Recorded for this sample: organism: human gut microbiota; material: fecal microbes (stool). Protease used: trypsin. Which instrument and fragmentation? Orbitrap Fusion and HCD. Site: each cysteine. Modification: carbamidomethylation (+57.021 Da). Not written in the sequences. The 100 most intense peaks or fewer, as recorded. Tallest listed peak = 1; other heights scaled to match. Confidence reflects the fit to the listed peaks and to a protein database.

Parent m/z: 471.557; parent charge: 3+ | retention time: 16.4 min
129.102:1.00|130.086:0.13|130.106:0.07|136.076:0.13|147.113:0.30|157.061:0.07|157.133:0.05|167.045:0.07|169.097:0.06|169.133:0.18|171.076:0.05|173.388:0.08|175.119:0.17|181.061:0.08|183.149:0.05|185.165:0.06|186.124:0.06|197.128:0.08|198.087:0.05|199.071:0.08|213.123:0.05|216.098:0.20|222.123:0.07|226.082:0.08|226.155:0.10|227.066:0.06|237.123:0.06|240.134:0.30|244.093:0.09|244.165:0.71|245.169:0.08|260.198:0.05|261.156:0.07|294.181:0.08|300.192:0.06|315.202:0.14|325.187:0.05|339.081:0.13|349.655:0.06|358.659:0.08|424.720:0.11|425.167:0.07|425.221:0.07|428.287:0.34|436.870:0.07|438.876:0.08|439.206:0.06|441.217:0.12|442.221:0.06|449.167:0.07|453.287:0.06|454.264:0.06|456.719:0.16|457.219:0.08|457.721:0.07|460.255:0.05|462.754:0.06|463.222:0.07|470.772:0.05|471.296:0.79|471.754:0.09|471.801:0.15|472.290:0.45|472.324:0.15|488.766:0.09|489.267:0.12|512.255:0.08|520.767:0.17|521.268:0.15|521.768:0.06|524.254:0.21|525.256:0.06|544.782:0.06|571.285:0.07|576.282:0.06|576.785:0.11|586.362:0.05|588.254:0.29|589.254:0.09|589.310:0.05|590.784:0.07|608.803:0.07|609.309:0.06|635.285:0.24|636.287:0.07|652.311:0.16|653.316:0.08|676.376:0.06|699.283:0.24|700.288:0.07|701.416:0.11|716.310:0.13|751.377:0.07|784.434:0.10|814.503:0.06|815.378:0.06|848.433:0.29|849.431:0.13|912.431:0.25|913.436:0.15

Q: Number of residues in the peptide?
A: It has 11 residues.

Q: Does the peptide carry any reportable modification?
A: Reportable modification: yes; oxidation on M8 and oxidation on M9.

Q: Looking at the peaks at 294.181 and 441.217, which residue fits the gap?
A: The separation is 147.036, consistent with methionine (M) with oxidation at residue mass 147.035.

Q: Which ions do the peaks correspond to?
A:
y1-H2O	129.102
y1-NH3	130.086
y1-H2O iso1	130.106
y1	147.113
a2	216.098
b2-H2O	226.082
b2-NH3	227.066
b2	244.093
y2	294.181
int. PVQ	325.187
y5(2+)	358.659
y7-CH4SO(2+)	424.720
y7-CH4SO(2+) iso1	425.221
y3	441.217
y3 iso1	442.221
int. EKPV	454.264
y7(2+)	456.719
y7(2+) iso1	457.219
y7(2+) iso2	457.721
y8-CH4SO(2+)	488.766
y8-NH3(2+)	512.255
y8(2+)	520.767
y8(2+) iso1	521.268
y8(2+) iso2	521.768
y4-CH4SO	524.254
y4-CH4SO iso1	525.256
y9-H2O(2+)	576.282
y4	588.254
y4 iso1	589.254
y5-CH4SO	652.311
y5-CH4SO iso1	653.316
y5-NH3	699.283
y5-NH3 iso1	700.288
y5	716.310
y6-CH4SO	751.377
y6	815.378
y7-CH4SO	848.433
y7-CH4SO iso1	849.431
y7	912.431
y7 iso1	913.436

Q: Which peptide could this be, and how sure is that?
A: NEEKPVQM[+15.9949]M[+15.9949]FK [firm]

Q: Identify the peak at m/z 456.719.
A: m/z 456.719 is assigned as y7(2+), that is, the last 7 residues (PVQMMFK), charge 2+.

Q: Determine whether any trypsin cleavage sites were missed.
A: The peptide contains none.